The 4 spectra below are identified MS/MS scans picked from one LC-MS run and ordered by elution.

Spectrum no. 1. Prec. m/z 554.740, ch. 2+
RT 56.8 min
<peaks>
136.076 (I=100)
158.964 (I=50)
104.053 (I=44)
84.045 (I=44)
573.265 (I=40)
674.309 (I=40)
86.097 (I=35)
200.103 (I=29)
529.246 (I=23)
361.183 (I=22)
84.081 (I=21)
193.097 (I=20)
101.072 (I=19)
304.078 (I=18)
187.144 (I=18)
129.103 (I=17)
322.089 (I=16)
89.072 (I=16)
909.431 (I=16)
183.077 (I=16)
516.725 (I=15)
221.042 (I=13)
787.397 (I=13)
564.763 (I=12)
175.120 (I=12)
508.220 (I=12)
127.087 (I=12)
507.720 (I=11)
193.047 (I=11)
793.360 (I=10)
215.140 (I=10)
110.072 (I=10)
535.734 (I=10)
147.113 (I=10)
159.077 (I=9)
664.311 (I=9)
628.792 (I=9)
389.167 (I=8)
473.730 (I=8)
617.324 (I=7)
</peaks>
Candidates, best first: {"C[+45.9877]ATITPDEGR": "90%"}
Observed mass: 1107.465 Da
Peak identities: 84.05 (imm(E-18)); 86.10 (imm(L/I)); 175.12 (y1); 193.05 (a2); 221.04 (b2); 304.08 (b3-18); 322.09 (b3); 361.18 (y3); 573.27 (y5); 674.31 (y6); 787.40 (y7)

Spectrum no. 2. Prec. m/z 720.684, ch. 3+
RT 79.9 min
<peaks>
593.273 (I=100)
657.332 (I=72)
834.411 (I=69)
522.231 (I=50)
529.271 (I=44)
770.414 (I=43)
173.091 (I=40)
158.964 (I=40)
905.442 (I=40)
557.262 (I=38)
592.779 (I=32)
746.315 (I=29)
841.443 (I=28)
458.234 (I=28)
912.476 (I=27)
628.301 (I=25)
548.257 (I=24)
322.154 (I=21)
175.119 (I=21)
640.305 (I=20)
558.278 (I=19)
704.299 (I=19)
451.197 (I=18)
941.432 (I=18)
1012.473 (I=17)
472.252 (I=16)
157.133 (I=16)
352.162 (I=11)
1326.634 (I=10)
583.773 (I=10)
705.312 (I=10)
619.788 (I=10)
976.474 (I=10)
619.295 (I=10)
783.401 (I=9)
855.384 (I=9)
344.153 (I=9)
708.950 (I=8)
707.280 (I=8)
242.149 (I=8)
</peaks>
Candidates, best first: {"TAGNKPVDQSDAAAIQAAEM[+15.9949]R": "99%"}
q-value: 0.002
Observed mass: 2159.030 Da
Peak identities: 173.09 (b2); 175.12 (y1); 242.15 (int. IQ); 322.15 (y2); 344.15 (b4); 352.16 (y6-18^2); 451.20 (y3); 458.23 (y4-64); 472.25 (b5); 522.23 (y4); 529.27 (y5-64); 548.26 (b11-18^2); 557.26 (b11^2); 583.77 (b12-18^2); 592.78 (b12^2); 593.27 (y5); 619.30 (b13-18^2); 619.79 (b13-17^2); 628.30 (b13^2); 657.33 (y6-64); 704.30 (y6-17); 770.41 (y7-64); 783.40 (b8); 834.41 (y7); 905.44 (y8); 976.47 (y9); 1326.63 (b14)

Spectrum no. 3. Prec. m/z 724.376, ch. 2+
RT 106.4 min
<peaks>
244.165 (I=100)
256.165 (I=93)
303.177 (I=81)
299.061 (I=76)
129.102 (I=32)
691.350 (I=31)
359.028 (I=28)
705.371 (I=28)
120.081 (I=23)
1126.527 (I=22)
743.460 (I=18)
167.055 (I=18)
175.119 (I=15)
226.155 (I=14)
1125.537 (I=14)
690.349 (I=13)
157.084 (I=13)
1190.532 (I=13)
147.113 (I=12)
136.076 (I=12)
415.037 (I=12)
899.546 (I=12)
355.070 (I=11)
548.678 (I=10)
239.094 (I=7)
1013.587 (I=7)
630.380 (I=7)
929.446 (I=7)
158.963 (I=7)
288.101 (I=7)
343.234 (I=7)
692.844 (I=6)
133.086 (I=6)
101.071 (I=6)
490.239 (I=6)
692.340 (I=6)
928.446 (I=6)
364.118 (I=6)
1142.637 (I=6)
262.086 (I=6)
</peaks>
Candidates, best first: {"ASM[+15.9949]ENGVLSVTVPK": "99%"}
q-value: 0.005
Observed mass: 1446.737 Da
Peak identities: 129.10 (y1-18); 147.11 (y1); 226.16 (y2-18); 244.17 (y2); 288.10 (b3-18); 343.23 (y3); 364.12 (int. SM[+15.9949]E); 630.38 (y6); 743.46 (y7); 899.55 (y9); 1013.59 (y10); 1142.64 (y11)

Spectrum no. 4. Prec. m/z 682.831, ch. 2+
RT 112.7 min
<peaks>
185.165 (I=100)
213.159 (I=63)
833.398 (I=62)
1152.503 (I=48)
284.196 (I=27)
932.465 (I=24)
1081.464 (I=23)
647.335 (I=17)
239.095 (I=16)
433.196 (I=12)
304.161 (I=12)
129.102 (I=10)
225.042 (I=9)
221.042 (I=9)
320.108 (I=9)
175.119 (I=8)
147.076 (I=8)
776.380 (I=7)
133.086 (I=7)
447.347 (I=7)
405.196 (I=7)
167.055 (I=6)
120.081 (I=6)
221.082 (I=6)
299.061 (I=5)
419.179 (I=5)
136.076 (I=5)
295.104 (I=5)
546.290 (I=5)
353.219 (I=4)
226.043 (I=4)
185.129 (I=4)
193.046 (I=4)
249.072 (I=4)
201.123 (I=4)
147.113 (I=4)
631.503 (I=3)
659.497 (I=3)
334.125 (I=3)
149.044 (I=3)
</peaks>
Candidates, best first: {"VIAC[+45.9877]VGETLEER": "90%"}
Observed mass: 1363.647 Da
Peak identities: 175.12 (y1); 185.13 (int. IA); 185.17 (a2); 193.05 (int. AC[+45.9877]-28); 213.16 (b2); 221.04 (int. AC[+45.9877]); 249.07 (int. C[+45.9877]V); 284.20 (b3); 304.16 (y2); 320.11 (int. AC[+45.9877]V); 334.13 (int. IAC[+45.9877]); 405.20 (a4); 433.20 (b4); 546.29 (y4); 647.34 (y5); 776.38 (y6); 833.40 (y7); 932.47 (b9); 1081.46 (y9); 1152.50 (y10)

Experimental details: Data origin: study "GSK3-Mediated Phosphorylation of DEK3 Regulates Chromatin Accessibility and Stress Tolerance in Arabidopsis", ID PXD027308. Sampled organism(s): Arabidopsis thaliana. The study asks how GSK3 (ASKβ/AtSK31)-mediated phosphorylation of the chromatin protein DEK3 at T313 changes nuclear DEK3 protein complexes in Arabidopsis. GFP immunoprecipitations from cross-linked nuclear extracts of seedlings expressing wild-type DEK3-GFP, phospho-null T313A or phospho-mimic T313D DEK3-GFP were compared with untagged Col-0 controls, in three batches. The sample: material: seedling nuclei; time: 10 days old; genotype: DEK3 T313D-GFP (phospho-mimic); treatment: GFP immunoprecipitation; extract: anti-GFP pull-down of cross-linked nuclear extract. Peptides were produced with trypsin as the protease. The instrument in this experiment was Q Exactive; ions were fragmented by HCD.